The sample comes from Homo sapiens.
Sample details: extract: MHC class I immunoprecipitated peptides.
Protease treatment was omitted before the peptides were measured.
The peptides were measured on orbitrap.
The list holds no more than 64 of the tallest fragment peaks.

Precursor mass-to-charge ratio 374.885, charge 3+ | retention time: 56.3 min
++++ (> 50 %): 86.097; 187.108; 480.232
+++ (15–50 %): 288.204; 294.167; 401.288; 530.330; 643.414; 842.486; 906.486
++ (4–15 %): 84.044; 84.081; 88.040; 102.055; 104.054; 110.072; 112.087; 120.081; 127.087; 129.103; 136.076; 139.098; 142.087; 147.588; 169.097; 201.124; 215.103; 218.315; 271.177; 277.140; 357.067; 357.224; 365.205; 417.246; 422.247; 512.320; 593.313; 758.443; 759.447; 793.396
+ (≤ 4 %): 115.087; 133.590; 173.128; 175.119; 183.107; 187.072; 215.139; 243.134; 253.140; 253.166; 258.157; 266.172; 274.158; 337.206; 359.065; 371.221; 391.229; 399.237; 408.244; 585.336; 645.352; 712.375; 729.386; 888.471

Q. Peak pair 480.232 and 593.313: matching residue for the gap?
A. The gap is 113.081, which matches leucine or isoleucine (L/I), residue mass 113.084.

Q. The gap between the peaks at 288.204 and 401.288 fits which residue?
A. gap=113.084; residue=leucine or isoleucine (L/I); residue mass=113.084

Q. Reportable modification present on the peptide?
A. None.

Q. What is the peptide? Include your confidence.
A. RHADLEIRL [almost certain, 99%]

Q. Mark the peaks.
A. imm(E-H2O) = 84.04, imm(L/I) = 86.10, imm(D) = 88.04, imm(E) = 102.06, imm(H) = 110.07, imm(R-NH3) = 112.09, b2++ = 147.59, b3++ = 183.11, internal AD = 187.07, internal LE-CO = 215.14, internal LE = 243.13, a2 = 266.17, y2-NH3 = 271.18, b2-NH3 = 277.14, y2 = 288.20, b2 = 294.17, b3 = 365.21, internal EIR = 399.24, y3 = 401.29, b4 = 480.23, y4-H2O = 512.32, y4 = 530.33, b5 = 593.31, y5 = 643.41, y6 = 758.44

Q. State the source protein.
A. Major vault protein (MVP, Q14764), residues 84 to 92.